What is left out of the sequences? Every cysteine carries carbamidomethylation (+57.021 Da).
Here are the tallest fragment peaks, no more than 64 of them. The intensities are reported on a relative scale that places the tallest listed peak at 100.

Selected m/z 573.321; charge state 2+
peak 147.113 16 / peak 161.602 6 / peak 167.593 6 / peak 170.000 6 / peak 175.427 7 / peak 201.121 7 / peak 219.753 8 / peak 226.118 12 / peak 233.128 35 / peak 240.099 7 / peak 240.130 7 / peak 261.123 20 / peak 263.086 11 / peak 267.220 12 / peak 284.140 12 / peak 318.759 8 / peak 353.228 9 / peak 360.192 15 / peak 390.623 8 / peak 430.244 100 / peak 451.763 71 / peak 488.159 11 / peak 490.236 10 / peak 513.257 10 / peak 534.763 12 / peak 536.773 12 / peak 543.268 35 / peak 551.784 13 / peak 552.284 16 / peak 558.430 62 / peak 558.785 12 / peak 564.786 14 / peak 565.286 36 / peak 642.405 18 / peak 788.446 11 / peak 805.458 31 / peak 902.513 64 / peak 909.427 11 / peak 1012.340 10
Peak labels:
* 147.113 = y1 +K
* 430.244 = y3 +PW
* 642.405 = y5 +VL
* 805.458 = y6 +Y
* 902.513 = y7 +P
* 451.763 = y7++
* 788.446 = y6-NH3
* 226.118 = b2-H2O
* 233.128 = int. PY-CO
* 261.123 = int. PY
* 284.140 = int. PW
* 360.192 = int. PYV
Rank 1: (carb)-SLPYVLPWK
Confidence in the match: 99%
Calculated mass: 1144.6281 Da; Residues whose order the peaks leave open: S1-L2, V5-L6, P7-W8

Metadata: The origin of the sample is Homo sapiens. Conditions of this sample: strain: NB4; material: cells; medium: RPMI-1640; method: label-free nanoLC-MS/MS, Q Exactive, Top10 HCD. Proteolytic enzyme: trypsin. Fragmented by HCD.